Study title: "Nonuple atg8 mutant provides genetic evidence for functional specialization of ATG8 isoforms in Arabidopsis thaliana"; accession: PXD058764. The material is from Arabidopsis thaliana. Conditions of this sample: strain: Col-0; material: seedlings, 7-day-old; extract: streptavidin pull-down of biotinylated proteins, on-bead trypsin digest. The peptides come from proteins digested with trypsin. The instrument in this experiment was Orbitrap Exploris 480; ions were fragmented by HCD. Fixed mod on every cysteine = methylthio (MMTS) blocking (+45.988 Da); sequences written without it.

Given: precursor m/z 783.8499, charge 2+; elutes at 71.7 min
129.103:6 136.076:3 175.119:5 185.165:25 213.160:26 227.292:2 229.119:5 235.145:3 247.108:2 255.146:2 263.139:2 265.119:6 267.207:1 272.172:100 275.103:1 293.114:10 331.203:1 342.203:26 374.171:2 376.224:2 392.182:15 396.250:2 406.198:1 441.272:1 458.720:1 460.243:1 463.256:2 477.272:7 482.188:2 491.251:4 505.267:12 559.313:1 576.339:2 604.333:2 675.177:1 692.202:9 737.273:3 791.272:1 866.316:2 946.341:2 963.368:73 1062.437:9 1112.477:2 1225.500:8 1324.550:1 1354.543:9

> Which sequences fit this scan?
IVEYVPENSCDPR (0.99)

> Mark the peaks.
y2 272.172
y8 963.368
b3 342.203
b2 213.160
a2 185.165
int(VEY) 392.182
b4 505.267
int(EY) 293.114
y11 1354.543
y9 1062.437
int(PENSCD) 692.202
y10 1225.500
a4 477.272
int(EY-CO) 265.119
int(VE) 229.119
y1 175.119
int(VEYV) 491.251
imm. Y 136.076
y6 737.273
int(YV-CO) 235.145
y8^2+ 482.188
y2-NH3 255.146
y8-NH3 946.341
int(VEY-H2O) 374.171
int(YV) 263.139
y7 866.316
a5 576.339
b5 604.333
int(EY-H2O) 275.103

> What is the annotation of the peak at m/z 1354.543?
Assignment for m/z 1354.543: y11, i.e. the last 11 residues (EYVPENSCDPR), charge 1+.

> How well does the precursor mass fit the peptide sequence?
Referenced to the computed m/z of 783.8500, the error is -0.1 ppm.

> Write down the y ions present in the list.
y1, y2, y6, y7, y8, y9, y10 and y11.